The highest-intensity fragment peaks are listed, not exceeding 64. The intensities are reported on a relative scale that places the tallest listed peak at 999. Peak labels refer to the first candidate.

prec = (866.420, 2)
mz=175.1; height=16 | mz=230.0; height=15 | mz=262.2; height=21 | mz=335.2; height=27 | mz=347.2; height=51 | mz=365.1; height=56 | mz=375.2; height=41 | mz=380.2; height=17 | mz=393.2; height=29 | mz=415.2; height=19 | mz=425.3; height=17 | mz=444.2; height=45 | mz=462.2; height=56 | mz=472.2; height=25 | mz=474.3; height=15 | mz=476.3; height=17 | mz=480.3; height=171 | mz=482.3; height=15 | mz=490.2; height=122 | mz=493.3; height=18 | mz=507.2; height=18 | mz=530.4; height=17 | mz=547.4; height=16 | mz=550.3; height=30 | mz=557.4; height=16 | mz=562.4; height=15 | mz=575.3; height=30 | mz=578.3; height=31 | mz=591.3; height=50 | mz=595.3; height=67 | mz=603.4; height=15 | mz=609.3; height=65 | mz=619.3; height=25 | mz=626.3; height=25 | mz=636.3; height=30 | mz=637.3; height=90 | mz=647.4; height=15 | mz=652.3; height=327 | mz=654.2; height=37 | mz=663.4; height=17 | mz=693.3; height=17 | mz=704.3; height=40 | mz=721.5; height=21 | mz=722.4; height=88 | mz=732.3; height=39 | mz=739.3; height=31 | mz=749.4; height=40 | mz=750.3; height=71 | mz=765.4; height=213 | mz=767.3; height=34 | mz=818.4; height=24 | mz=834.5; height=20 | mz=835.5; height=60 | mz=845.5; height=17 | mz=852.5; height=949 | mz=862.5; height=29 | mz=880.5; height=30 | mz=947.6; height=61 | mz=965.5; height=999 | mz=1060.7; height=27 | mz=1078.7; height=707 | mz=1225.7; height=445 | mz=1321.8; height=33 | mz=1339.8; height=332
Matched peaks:
175.1: y1
365.1: a4
462.2: y4-18
480.3: y4
490.2: b5-17
507.2: b5
578.3: y5-17
595.3: y5
626.3: a6
636.3: b6-18
637.3: b6-17
652.3: y6
654.2: b6
739.3: a7
749.4: b7-18
750.3: b7-17
765.4: y7
767.3: b7
835.5: y8-17
852.5: y8
862.5: b8-18
880.5: b8
947.6: y9-18
965.5: y9
1060.7: y10-18
1078.7: y10
1225.7: y11
1321.8: y12-18
1339.8: y12
Plausible peptides:
* GDGYNFLLSLGDSFAR (0.99)
Calculated monoisotopic mass: 1730.8264 Da; Observed mass: 1730.825 Da

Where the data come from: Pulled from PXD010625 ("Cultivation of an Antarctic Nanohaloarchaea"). The digest was prepared with trypsin. Instrument = Orbitrap Fusion Lumos. Fragment m/z values are accurate only to about 0.5.